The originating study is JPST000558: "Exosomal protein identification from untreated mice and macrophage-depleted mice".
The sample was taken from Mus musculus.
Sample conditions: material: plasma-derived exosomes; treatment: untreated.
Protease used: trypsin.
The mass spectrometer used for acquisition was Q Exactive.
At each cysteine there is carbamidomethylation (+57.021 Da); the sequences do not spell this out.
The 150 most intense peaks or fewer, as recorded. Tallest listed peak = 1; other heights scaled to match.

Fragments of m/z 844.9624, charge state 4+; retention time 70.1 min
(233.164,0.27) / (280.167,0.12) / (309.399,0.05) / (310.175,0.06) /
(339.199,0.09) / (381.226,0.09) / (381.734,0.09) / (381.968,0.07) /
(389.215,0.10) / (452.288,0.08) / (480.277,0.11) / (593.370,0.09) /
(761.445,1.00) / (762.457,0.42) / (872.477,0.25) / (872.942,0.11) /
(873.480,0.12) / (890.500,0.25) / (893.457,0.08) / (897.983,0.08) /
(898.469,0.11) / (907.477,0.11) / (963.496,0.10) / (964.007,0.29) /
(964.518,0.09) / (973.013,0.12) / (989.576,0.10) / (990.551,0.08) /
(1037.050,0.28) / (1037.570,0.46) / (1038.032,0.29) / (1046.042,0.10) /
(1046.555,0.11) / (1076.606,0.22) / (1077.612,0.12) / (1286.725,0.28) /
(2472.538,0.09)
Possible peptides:
- IFQWQNIHLAGGLHQLSFPLSVEPALGIYK | 90%
Modified residues: none | Formula: C161H242N40O40 | Mass error: +2.2 ppm | Precursor neutral mass: 3375.820 Da | Residues whose order the peaks leave open: I1-Q3, W4-F18, P19-L20, P24-A25, G27-I28, Y29-K30
Peak identities: 233.164 (a2); 310.175 (y2); 339.199 (int PALG); 381.226 (y7²⁺); 389.215 (b3); 480.277 (y4); 593.370 (y5); 761.445 (y7); 872.477 (y8-H2O); 873.480 (y8-H2O iso1); 890.500 (y8); 963.496 (b17-H2O²⁺); 964.007 (b17-NH3²⁺); 989.576 (y9); 1037.050 (b18-H2O²⁺); 1046.042 (b18²⁺); 1076.606 (y10); 1077.612 (y10 iso1); 1286.725 (y12)